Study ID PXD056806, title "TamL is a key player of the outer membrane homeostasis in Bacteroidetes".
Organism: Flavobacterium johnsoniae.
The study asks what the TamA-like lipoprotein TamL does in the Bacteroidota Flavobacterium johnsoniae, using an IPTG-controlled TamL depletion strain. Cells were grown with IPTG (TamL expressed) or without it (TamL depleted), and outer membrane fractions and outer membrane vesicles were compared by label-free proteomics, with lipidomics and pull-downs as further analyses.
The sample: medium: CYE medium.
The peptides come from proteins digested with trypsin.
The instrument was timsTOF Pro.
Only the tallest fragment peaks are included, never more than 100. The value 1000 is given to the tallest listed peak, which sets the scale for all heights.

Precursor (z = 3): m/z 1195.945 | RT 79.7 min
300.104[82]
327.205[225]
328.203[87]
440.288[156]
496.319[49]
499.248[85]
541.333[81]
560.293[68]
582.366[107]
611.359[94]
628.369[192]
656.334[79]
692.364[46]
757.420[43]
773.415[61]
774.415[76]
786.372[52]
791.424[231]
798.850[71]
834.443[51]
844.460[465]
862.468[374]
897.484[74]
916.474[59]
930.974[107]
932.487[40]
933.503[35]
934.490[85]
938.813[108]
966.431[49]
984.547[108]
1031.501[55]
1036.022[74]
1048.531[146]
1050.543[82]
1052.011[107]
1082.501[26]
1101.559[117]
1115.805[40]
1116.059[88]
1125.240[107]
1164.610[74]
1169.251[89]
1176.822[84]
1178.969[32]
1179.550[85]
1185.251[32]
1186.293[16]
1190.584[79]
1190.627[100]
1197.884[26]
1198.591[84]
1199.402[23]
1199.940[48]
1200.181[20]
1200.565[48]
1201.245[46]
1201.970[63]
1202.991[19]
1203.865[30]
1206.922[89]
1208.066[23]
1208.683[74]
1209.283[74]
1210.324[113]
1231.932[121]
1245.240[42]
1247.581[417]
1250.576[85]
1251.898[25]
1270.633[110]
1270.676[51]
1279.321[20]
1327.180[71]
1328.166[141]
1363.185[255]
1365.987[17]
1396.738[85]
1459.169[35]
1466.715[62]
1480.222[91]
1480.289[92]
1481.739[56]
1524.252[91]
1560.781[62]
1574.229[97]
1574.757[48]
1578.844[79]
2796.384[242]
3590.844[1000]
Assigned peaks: [(916.474, "y8"), (1327.180, "y24^2+"), (327.205, "b3"), (440.288, "b4"), (541.333, "b5"), (628.369, "b6"), (791.424, "b7"), (862.468, "b8"), (933.503, "b9"), (1048.531, "b10"), (1164.610, "b22^2+"), (773.415, "b7-H2O"), (774.415, "b7-NH3"), (844.460, "b8-H2O"), (1031.501, "b10-NH3"), (1396.738, "b14-H2O")]
Proposed sequence: VNILTSYAADPIVGAETNTHFIVENDPLIMAEK
Estimated probability: 90%
Could also be: none in contention
PTMs: none | Molecular formula: C160H253N39O52S | Bonds covered: 10 of 32 | Protein: Alpha-glycosyltransferase-like protein Glycosyltransferase family 4 (Fjoh_0338, A5FN53) | Measured neutral mass: 3584.813 Da | Order not shown by the fragments: V1-I3, P11-I22, V23-N25, D26-K33